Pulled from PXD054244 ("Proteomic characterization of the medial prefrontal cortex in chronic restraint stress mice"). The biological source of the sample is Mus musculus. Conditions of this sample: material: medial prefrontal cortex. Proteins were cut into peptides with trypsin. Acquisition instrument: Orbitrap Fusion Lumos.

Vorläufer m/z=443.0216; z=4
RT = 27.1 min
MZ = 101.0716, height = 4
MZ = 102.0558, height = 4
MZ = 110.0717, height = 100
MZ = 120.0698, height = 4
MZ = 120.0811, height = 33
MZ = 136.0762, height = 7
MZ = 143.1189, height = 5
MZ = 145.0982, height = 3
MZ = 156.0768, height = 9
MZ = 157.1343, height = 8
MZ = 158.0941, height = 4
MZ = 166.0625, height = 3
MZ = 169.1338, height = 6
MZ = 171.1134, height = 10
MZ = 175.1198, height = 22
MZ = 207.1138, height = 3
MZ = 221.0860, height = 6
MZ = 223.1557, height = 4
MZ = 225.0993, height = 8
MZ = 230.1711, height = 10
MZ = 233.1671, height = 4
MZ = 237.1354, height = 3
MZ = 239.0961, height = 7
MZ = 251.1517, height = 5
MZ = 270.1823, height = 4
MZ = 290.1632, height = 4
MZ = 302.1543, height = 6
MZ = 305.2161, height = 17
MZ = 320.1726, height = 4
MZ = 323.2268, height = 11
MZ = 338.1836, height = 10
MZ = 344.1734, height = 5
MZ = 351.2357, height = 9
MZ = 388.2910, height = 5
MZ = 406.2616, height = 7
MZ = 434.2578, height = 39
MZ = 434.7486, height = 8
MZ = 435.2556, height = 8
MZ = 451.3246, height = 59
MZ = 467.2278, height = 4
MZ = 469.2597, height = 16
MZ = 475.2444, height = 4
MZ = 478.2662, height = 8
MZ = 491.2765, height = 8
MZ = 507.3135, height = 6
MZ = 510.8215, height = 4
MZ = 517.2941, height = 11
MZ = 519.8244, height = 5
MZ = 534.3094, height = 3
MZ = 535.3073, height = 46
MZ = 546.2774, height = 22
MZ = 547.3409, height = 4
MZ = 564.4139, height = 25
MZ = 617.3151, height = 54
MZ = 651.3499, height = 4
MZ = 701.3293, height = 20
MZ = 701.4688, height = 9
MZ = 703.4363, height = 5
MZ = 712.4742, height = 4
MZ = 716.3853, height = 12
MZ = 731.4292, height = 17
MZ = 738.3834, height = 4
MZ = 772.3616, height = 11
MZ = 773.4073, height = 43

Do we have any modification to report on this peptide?
Yes. Modification list: a TMTpro tag on the N-terminus and a TMTpro tag on K10.

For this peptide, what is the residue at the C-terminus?
K (lysine).

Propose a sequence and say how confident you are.
(tmtpro)-ETPVHSLHLK(tmtpro) 99%

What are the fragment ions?
102.06 = immonium E, 110.07 = immonium H, 223.16 = internal LH-CO, 225.10 = internal HS, 237.14 = internal VH, 251.15 = internal LH, 305.22 = cleaved tag, 320.17 = internal HSL-H2O, 338.18 = internal HSL, 351.24 = y3 2+, 406.26 = a1, 434.26 = b1, 434.75 = b5 2+, 451.32 = y1, 469.26 = b6-H2O 2+, 475.24 = internal HSLH, 478.27 = b6 2+, 507.31 = a2, 510.82 = y6-H2O 2+, 517.29 = b2-H2O, 519.82 = y6 2+, 534.31 = internal PVHSL, 535.31 = b2, 564.41 = y2, 701.47 = y3, 703.44 = a4, 731.43 = b4

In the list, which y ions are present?
y1, y2, y3 and y6.